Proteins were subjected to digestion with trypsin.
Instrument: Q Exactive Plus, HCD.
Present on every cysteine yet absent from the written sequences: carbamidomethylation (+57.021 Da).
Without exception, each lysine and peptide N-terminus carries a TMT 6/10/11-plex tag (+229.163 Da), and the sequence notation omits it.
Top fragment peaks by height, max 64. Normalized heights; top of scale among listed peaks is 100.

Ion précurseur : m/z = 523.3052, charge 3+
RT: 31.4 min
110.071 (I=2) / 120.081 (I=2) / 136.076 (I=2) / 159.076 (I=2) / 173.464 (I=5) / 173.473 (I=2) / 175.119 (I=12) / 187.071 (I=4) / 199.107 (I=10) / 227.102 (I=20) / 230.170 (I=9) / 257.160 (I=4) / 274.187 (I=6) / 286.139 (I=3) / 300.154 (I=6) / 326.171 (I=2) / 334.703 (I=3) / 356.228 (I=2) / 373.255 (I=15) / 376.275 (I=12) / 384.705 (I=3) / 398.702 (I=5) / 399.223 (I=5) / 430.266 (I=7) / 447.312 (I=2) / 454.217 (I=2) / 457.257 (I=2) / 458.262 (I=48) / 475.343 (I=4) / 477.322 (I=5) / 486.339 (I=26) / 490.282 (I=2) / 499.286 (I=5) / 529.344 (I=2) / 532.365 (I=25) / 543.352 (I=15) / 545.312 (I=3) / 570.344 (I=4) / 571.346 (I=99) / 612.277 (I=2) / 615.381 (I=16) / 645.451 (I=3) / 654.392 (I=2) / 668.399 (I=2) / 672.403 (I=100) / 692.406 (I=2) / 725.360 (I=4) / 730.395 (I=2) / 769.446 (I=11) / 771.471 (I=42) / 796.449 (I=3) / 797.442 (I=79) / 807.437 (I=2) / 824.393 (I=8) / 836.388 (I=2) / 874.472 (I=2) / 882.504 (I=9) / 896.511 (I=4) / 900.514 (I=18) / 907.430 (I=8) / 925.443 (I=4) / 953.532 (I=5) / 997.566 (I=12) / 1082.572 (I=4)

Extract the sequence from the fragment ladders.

The precursor ion (m/z 523.3052, charge 3+) has a neutral mass of 1566.894 Da.

Stepping through the y ions from the C-terminus, beginning from water plus a proton (19.018):
y1 175.119: +156.101 = R
y2 274.187: +99.068 = V
y3 373.255: +99.068 = V
y4 486.339: +113.084 = L/I
y5 615.381: +129.042 = E
y6 672.403: +57.022 = G
y7 771.471: +99.068 = V
y8 900.514: +129.043 = E
y9 997.566: +97.052 = P
Between the last y ion and the whole peptide (MH+): 570.34 = an unread stretch

The b ladder begins at 1.007 (a proton) and is read from the N-terminus:
b2 458.262: +457.255 = a gap that fits D + L/I, or E + V, or M + P, or N + N, after taking off the terminal +229.16 (order open)
b3 571.346: +113.084 = L/I
b4 668.399: +97.053 = P
b5 797.442: +129.043 = E
b6 896.511: +99.069 = V
b7 953.532: +57.021 = G
b8 1082.572: +129.040 = E

Together the steps give {457.255}LPEVGELVVR, with each open stretch written as its mass. L = Leu or Ile.

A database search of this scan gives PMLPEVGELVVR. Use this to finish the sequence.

457.255: (+229.16)-PM, 457.256 by calculation
Peptide mass: 1566.901 Da (calculated).

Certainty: 99%
Assignments:
- internal GE-CO, 159.076
- y1, 175.119
- internal GE, 187.071
- internal PE-CO, 199.107
- internal PE, 227.102
- cleaved tag, 230.170
- y2-NH3, 257.160
- y2, 274.187
- internal EVG, 286.139
- internal GEL, 300.154
- internal PEV, 326.171
- y3-NH3, 356.228
- y3, 373.255
- internal VGEL, 399.223
- a2, 430.266
- b2, 458.262
- y4, 486.339
- y9-H2O(2+), 490.282
- y9(2+), 499.286
- a3, 543.352
- b3, 571.346
- y5, 615.381
- y6-H2O, 654.392
- b4, 668.399
- y6, 672.403
- a5, 769.446
- y7, 771.471
- b5, 797.442
- y8-H2O, 882.504
- b6, 896.511
- y8, 900.514
- b7, 953.532
- y9, 997.566
- b8, 1082.572